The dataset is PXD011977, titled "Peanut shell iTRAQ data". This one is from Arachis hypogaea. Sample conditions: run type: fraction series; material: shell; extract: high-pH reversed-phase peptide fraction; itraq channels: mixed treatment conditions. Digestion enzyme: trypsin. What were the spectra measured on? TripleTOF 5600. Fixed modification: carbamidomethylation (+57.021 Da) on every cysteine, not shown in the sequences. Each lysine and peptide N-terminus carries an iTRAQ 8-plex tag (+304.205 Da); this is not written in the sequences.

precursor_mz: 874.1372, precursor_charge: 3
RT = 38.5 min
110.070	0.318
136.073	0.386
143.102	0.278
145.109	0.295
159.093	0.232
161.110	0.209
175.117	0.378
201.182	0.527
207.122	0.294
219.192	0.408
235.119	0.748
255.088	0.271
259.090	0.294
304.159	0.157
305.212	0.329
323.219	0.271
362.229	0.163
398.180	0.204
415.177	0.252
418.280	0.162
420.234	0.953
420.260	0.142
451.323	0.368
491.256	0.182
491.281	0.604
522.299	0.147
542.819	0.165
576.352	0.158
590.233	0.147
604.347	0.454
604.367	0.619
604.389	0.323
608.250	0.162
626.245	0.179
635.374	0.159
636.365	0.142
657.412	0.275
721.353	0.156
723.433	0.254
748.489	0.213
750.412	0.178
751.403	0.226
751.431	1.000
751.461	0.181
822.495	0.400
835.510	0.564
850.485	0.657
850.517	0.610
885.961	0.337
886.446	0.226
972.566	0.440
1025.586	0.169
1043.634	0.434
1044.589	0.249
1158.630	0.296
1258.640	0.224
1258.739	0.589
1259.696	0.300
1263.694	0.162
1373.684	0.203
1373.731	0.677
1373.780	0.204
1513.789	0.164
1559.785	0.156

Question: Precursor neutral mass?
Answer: 2619.390 Da. Working: subtract the proton mass 1.00728 from the m/z, then multiply by 3.

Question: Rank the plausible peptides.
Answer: N(deam)ALFVPHYNTN(deam)AHSIIYALR
Reliability: firm

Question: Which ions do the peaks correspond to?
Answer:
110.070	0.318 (imm. H)
136.073	0.386 (imm. Y)
143.102	0.278 (?)
145.109	0.295 (?)
159.093	0.232 (?)
161.110	0.209 (?)
175.117	0.378 (y1)
201.182	0.527 (?)
207.122	0.294 (?)
219.192	0.408 (?)
235.119	0.748 (?)
255.088	0.271 (?)
259.090	0.294 (?)
304.159	0.157 (?)
305.212	0.329 (tag ion)
323.219	0.271 (?)
362.229	0.163 (?)
398.180	0.204 (?)
415.177	0.252 (int. HYN)
418.280	0.162 (?)
420.234	0.953 (b1)
420.260	0.142 (?)
451.323	0.368 (?)
491.256	0.182 (?)
491.281	0.604 (b2)
522.299	0.147 (y4)
542.819	0.165 (b7^2)
576.352	0.158 (?)
590.233	0.147 (?)
604.347	0.454 (?)
604.367	0.619 (b3)
604.389	0.323 (?)
608.250	0.162 (?)
626.245	0.179 (?)
635.374	0.159 (?)
636.365	0.142 (?)
657.412	0.275 (?)
721.353	0.156 (?)
723.433	0.254 (a4)
748.489	0.213 (y6)
750.412	0.178 (?)
751.403	0.226 (?)
751.431	1.000 (b4)
751.461	0.181 (?)
822.495	0.400 (?)
835.510	0.564 (y7)
850.485	0.657 (b5)
850.517	0.610 (?)
885.961	0.337 (y15^2)
886.446	0.226 (?)
972.566	0.440 (y8)
1025.586	0.169 (y9-18)
1043.634	0.434 (?)
1044.589	0.249 (?)
1158.630	0.296 (y10)
1258.640	0.224 (?)
1258.739	0.589 (?)
1259.696	0.300 (y11)
1263.694	0.162 (?)
1373.684	0.203 (?)
1373.731	0.677 (y12)
1373.780	0.204 (?)
1513.789	0.164 (?)
1559.785	0.156 (b11-18)

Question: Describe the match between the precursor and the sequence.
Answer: The m/z should be 874.1324 in theory, so the error is +5.5 ppm.

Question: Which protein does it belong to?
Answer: Cupin type-1 domain-containing protein (Ahy_B06g081740, A0A444YLX0), residues 443 to 462 (shared; other genes: 12).

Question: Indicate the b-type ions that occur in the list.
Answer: b1, b2, b3, b4, b5 and b7.

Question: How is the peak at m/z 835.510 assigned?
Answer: At m/z 835.510: y7, corresponding to the last 7 residues (SIIYALR), charge 1+.